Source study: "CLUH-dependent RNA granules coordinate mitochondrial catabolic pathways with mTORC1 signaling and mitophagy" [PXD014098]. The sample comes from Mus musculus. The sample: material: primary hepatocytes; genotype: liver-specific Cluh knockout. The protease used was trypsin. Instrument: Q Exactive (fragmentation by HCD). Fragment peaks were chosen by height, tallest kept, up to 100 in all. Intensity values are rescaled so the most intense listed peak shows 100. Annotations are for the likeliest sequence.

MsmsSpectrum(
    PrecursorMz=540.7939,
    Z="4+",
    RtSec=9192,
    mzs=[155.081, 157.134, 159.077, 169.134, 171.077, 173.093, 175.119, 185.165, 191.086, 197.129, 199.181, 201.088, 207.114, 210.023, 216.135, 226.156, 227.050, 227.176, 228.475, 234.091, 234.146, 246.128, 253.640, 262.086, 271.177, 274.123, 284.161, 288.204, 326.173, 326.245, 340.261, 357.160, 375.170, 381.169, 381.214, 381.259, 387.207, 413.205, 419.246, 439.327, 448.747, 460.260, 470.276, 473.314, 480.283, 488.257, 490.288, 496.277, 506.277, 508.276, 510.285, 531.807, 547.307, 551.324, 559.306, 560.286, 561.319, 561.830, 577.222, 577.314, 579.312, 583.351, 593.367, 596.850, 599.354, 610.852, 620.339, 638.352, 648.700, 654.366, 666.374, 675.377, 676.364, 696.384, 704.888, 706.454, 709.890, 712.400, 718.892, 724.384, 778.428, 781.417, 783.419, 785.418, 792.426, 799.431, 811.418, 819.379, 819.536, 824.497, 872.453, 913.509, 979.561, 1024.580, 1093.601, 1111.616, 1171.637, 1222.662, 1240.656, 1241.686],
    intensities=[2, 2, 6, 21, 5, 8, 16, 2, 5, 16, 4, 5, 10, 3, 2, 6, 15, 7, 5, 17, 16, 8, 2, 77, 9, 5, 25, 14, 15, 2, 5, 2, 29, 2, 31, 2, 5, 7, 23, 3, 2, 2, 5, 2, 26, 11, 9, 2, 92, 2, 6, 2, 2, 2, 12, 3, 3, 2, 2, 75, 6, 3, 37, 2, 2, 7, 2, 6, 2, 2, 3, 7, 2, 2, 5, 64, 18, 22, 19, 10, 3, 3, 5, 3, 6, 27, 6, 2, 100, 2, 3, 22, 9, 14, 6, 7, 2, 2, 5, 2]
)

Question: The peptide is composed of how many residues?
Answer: Residue count: 19.

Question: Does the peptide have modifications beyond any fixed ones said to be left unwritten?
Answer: No.

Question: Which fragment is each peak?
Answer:
y4: 506.277
y5: 577.314
b7: 799.431
y3: 419.246
b6: 712.400
b13^2: 718.892
b13-18^2: 709.890
y1: 175.119
int PVE: 326.173
b9: 1024.580
y2: 288.204
y5-18: 559.306
y6: 724.384
y2-17: 271.177
a2: 173.093
b12^2: 675.377
int PVES: 413.205
b11^2: 610.852
b14^2: 792.426
int PKPVES: 638.352
y7: 811.418
b2: 201.088
b14-18^2: 783.419
b4: 470.276
b7-18: 781.417
y5-17: 560.286
b12-18^2: 666.374
b10^2: 561.319
b8^2: 448.747
y4^2: 253.640
int PKPVE: 551.324

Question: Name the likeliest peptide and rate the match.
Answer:
#1 AELRLESPKPVESFASMLR	near certain

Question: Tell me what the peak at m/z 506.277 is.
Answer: What appears at m/z 506.277 is y4, namely the last 4 residues (SMLR), charge 1+.

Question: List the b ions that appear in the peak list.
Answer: b2, b4, b6, b7, b8, b9, b10, b11, b12, b13 and b14.

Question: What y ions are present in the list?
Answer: y1, y2, y3, y4, y5, y6 and y7.

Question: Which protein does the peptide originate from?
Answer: Small ribosomal subunit protein bS1m (Mrps28, Q9CY16), residues 66 to 84.